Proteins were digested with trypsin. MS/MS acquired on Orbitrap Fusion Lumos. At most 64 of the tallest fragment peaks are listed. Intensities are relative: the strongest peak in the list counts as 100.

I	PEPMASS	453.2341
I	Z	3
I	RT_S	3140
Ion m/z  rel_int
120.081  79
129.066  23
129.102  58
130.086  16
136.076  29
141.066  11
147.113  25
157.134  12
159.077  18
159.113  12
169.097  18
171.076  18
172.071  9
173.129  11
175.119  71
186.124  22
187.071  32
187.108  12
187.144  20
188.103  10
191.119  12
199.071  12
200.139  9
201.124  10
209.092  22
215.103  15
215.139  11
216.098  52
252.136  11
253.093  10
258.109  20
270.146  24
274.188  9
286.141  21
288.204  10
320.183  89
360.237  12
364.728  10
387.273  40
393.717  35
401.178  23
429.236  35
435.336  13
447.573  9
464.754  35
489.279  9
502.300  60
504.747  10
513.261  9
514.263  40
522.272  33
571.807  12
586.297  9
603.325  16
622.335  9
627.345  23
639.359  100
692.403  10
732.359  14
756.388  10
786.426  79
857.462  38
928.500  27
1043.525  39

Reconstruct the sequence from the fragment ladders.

For the precursor at m/z 453.2341 in charge state 3+, the neutral mass is 1356.680 Da.

Stepping through the y ions from the C-terminus, beginning from water plus a proton (19.018):
y1 175.119: +156.101 = R
y2 274.188: +99.069 = V
y3 387.273: +113.085 = L/I
y4 502.300: +115.027 = a mass that would fit D
y5 639.359: +137.059 = H
y6 786.426: +147.067 = F
y7 857.462: +71.036 = A
y8 928.500: +71.038 = A
y9 1043.525: +115.025 = D
The gap from the last y ion to the whole peptide (MH+) is 314.16, which corresponds to a gap that may be K + W (this step gives no order)

These steps get as far as {314.16}DAAFH{115.027}LVR, leaving the gaps open. I and L are not distinguished.

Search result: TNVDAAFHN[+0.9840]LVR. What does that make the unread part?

TNV weighs 314.159, for the gap of 314.16.
N[+0.9840] weighs 115.027, for the gap of 115.027.
Calculated mass 1356.679 Da; observed 1356.680 Da.

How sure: very strong, 99%
Fragment ions:
m/z 175.119: y1
m/z 274.188: y2
m/z 387.273: y3
m/z 502.300: y4
m/z 639.359: y5
m/z 320.183: y5++
m/z 786.426: y6
m/z 393.717: y6++
m/z 857.462: y7
m/z 429.236: y7++
m/z 928.500: y8
m/z 464.754: y8++
m/z 1043.525: y9
m/z 522.272: y9++
m/z 571.807: y10++
m/z 216.098: b2
m/z 622.335: y5-NH3
m/z 513.261: y9-H2O++
m/z 199.071: b2-NH3
m/z 188.103: a2
m/z 159.077: DA-CO internal
m/z 187.071: DA internal
m/z 187.108: VD-CO internal
m/z 215.103: VD internal
m/z 253.093: HN[+0.9840] internal
m/z 258.109: DAA internal
m/z 286.141: VDA internal
m/z 120.081: imm. F